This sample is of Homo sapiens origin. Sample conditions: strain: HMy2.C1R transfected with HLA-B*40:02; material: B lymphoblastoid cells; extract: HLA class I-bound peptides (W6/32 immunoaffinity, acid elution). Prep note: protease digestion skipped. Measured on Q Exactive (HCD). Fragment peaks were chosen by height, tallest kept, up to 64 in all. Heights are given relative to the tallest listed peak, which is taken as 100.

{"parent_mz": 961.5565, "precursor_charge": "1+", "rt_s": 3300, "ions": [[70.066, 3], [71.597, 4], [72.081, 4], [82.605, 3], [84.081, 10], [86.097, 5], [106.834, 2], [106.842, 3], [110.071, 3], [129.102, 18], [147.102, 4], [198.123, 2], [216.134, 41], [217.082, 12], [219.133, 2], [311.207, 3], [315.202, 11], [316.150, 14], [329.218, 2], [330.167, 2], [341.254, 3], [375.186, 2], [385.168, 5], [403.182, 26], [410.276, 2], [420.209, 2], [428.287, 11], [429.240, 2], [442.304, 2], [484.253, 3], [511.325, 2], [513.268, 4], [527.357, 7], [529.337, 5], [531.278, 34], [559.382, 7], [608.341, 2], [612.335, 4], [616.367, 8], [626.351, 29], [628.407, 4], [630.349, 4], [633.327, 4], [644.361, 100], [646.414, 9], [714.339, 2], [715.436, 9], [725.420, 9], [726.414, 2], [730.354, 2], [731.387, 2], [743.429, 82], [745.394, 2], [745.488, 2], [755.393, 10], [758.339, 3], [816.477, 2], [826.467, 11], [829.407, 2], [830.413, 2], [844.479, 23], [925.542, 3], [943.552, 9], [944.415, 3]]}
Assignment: SEVSKIVTV - secure
Explained intensity: 82%
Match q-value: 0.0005
From protein: Shugoshin 2 (SGO2, Q562F6)
Neutral mass: 960.549 Da
Order not shown by the fragments: S1-E2
Annotation: b6 (644.361) | b7 (743.429) | int. SK (216.134) | b5 (531.278) | b6-H2O (626.351) | b4 (403.182) | b8 (844.479) | b3 (316.150) | b2 (217.082) | int. VSKI (428.287) | b8-H2O (826.467) | int. VSK (315.202) | imm. K-NH3 (84.081) | b7-H2O (725.420) | y6 (646.414) | a7 (715.436) | precursor-H2O (943.552) | a6 (616.367) | y5 (559.382) | imm. L/I (86.097) | b4-H2O (385.168) | y6-H2O (628.407) | imm. V (72.081) | b5-H2O (513.268) | int. KIV (341.254) | int. SKI-H2O (311.207) | y2 (219.133) | y7 (745.488) | int. SK-H2O (198.123) | a8 (816.477) | a4 (375.186) | int. SKI (329.218) | int. KIVT (442.304)